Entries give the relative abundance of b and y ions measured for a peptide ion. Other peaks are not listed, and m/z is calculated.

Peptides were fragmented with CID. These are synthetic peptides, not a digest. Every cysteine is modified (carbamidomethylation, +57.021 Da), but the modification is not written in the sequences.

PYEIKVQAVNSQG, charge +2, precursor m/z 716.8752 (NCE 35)
204.098 3 y2
261.123 6 b2
291.130 7 y3
365.710 3 b6^2
390.166 20 b3
405.173 19 y4
429.740 3 b7^2
465.258 4 b8^2
465.754 4 y9^2
503.250 20 b4
504.241 20 y5
514.792 7 b9^2
522.296 4 y10^2
571.814 22 b10^2
575.278 28 y6
586.817 20 y11^2
615.330 19 b11^2
631.345 51 b5
668.349 17 y12^2
679.359 45 b12^2
703.337 39 y7
730.413 25 b6
802.405 22 y8
858.472 57 b7
929.509 35 b8
930.500 45 y9
1028.578 100 b9
1043.584 20 y10
1142.620 19 b10
1172.627 25 y11
1229.652 19 b11
1335.690 3 y12

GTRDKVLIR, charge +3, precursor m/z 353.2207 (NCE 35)
175.119 8 y1
201.147 4 y3^2
250.681 20 y4^2
279.653 7 b5^2
288.203 41 y2
315.178 41 b3
329.188 66 b6^2
372.242 11 y6^2
385.730 9 b7^2
401.287 100 y3
430.204 16 b4
442.272 4 b8^2
450.293 4 y7^2
500.355 22 y4
558.299 33 b5
657.368 1 b6

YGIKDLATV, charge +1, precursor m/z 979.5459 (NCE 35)
334.176 2 b3
462.271 4 b4
577.298 13 b5
646.377 11 y6
690.382 37 b6
759.461 4 y7
761.419 100 b7
816.483 2 y8
862.467 81 b8

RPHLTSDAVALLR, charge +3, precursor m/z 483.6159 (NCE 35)
175.119 2 y1
236.666 3 y4^2
252.656 4 b4^2
254.161 37 b2
286.200 7 y5^2
288.203 11 y2
303.180 8 b5^2
346.696 3 b6^2
391.220 8 b3
401.287 28 y3
404.209 29 b7^2
439.728 100 b8^2
472.324 97 y4
473.272 24 y9^2
489.262 9 b9^2
504.304 5 b4
524.780 18 b10^2
529.814 1 y10^2
571.393 35 y5
581.322 11 b11^2
598.343 29 y11^2
605.352 5 b5
637.864 2 b12^2
642.430 14 y6
692.384 2 b6
757.457 7 y7
807.411 4 b7
844.489 9 y8
878.448 17 b8
945.536 6 y9
977.516 1 b9

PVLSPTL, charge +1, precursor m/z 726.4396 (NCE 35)
233.150 9 y2
310.213 15 b3
330.202 100 y3
397.245 96 b4
417.234 56 y4
494.297 13 b5
530.318 13 y5
595.345 41 b6
629.387 5 y6